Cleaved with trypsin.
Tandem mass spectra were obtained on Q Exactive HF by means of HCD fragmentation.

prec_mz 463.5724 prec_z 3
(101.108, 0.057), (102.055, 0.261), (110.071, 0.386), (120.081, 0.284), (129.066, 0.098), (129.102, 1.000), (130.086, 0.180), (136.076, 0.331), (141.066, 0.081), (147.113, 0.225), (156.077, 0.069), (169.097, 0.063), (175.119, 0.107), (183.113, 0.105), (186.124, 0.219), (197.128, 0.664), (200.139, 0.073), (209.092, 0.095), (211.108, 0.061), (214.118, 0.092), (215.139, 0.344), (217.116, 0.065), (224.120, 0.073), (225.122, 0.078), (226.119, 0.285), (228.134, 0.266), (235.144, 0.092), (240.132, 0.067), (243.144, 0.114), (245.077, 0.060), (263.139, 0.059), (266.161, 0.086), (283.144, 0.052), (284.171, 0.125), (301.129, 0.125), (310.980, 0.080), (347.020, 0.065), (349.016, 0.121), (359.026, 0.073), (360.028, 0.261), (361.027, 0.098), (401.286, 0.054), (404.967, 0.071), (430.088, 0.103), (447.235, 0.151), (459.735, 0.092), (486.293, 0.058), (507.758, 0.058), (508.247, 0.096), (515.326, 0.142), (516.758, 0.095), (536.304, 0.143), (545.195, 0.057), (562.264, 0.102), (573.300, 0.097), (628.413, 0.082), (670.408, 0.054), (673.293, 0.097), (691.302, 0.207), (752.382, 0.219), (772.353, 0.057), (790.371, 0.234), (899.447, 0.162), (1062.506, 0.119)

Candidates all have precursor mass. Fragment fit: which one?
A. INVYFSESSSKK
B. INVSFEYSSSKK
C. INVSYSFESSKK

Which one? A, INVYFSESSSKK. Matched b and y ions: 6 for A, 4 for B and 3 for C.

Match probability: 99%
Fragment annotation: 129.102 -> y(1)-H2O, 136.076 -> immonium Y, 120.081 -> immonium F, 228.134 -> b(2), 102.055 -> immonium E, 147.113 -> y(1), 752.382 -> y(7), 130.086 -> y(1)-NH3, 899.447 -> y(8), 536.304 -> y(5), 1062.506 -> y(9), 200.139 -> a(2), 211.108 -> b(2)-NH3, 101.108 -> immonium K